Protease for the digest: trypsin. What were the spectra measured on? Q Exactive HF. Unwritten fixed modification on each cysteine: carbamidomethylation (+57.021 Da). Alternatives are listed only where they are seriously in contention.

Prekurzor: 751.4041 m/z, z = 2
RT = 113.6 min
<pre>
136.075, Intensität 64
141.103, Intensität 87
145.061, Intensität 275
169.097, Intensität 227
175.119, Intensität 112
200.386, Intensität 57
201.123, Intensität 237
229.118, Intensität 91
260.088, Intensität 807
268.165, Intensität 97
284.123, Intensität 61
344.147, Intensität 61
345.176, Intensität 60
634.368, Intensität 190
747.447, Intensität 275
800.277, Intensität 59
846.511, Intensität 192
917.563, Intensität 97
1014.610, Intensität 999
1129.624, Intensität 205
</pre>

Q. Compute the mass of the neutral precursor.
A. By the relation M = (m/z − 1.00728) × 2, M is 1500.794 Da.

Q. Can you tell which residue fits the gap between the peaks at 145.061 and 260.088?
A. Subtraction gives 115.027, which matches the residue mass of aspartate (D) (115.027).

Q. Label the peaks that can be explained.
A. 1014.61 (y9) | 260.09 (b3) | 145.06 (b2) | 747.45 (y6) | 201.12 (DI-CO internal) | 169.10 (PA internal) | 846.51 (y7) | 634.37 (y5) | 175.12 (y1) | 268.17 (PAV internal) | 917.56 (y8) | 229.12 (DI internal) | 141.10 (PA-CO internal) | 284.12 (DPA internal) | 344.15 (DID internal)

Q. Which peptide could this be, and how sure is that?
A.
1. SGDIDPAVLFQLAR: probable, 85%
2. SGDLDPAVLFQLAR: outside chance, 15%

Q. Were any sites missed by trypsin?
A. There are none.